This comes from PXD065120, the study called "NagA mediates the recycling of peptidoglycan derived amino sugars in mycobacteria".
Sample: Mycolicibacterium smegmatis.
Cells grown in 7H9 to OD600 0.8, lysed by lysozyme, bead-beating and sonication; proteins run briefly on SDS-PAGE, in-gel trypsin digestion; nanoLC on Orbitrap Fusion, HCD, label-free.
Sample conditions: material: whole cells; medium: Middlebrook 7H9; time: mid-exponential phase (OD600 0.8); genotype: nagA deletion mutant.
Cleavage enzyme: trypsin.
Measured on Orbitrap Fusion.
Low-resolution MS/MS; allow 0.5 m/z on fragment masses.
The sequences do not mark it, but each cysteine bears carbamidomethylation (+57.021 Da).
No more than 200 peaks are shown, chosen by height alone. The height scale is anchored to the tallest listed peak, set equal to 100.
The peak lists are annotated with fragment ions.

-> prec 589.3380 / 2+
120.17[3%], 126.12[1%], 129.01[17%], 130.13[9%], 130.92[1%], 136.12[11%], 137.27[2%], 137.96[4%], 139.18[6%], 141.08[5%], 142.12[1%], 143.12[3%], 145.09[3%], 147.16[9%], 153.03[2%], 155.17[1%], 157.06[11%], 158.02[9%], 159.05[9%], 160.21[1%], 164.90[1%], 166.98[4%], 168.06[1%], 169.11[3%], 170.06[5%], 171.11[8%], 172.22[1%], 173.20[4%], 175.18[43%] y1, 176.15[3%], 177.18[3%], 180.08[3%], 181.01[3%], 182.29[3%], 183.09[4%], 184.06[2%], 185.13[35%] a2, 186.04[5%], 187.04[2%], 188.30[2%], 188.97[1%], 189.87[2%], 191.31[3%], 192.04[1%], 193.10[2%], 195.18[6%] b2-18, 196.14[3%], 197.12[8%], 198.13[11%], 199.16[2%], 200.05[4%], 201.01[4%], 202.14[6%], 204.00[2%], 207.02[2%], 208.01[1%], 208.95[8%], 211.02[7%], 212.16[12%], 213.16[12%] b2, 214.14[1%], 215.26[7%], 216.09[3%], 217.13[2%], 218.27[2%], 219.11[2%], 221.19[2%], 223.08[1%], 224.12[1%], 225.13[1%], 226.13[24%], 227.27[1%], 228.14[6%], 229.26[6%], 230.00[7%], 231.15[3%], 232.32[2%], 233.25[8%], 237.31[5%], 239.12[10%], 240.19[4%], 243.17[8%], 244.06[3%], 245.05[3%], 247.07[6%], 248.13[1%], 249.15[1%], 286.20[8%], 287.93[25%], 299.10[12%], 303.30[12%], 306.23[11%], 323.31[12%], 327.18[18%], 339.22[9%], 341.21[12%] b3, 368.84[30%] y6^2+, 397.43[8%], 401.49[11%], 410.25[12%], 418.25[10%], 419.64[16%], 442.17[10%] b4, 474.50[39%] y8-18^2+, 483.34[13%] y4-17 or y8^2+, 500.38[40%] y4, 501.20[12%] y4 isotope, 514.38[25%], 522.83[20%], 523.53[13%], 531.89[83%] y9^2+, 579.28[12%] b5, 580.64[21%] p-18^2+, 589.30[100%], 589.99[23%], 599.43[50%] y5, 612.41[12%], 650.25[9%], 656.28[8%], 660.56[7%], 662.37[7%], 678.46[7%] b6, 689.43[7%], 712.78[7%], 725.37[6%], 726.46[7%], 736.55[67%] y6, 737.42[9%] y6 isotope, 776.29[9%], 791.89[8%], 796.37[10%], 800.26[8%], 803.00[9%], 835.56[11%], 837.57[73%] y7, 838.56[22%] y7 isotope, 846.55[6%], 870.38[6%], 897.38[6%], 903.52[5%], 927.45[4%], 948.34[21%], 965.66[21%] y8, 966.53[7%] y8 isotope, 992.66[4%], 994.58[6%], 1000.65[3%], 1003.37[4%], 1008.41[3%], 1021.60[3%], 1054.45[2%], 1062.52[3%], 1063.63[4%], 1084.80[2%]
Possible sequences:
#1 DPQTHVVILR (confidence 99%)
Modified residues: none
Calculated mass: 1176.6615 Da
Bonds covered: 7 of 9
Protein match: Enoyl-CoA hydratase/isomerase (echA20, I7FTS8)
Residues: 43-52
Species: Mycolicibacterium smegmatis
Measured neutral mass: 1176.661 Da
Residues whose order the peaks leave open: V7-L9